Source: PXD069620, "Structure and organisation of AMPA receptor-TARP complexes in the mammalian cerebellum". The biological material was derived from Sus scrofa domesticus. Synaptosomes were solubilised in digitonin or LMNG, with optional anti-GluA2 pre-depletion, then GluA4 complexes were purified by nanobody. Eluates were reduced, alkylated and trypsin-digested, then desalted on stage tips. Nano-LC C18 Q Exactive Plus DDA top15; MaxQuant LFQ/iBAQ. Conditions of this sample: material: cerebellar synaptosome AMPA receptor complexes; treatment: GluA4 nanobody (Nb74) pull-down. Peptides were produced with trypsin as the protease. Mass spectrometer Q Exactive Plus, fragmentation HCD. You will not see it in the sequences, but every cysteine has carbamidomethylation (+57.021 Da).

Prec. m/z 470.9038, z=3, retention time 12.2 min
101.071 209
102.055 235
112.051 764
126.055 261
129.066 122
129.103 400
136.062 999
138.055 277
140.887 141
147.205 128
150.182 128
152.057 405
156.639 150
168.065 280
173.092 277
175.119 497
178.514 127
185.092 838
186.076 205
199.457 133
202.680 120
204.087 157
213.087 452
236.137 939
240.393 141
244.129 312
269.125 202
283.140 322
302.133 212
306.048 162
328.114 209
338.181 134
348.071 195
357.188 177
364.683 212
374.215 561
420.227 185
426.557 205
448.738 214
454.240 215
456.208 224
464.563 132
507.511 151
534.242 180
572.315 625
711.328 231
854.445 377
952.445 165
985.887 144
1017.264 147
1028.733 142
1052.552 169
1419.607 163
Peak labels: y1+ (175.119); y3+ (374.215); y4++ (236.137); y5+ (572.315); y8+ (854.445); b2+ (213.087); b3+ (328.114); b4+ (456.208); b7+ (711.328); y3-NH3+ (357.188); y4-NH3+ (454.240); a2+ (185.092); int PGQ (283.140); Imm-Q (101.071)
Peptide call: DPDKTPGQTPAQR
Estimated confidence: confident, 99%
Runners-up: n/a
Modifications: none; Theoretical neutral mass: 1409.6899 Da; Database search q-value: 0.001; Residues whose order the peaks leave open: D1-P2, P6-G7, A11-Q12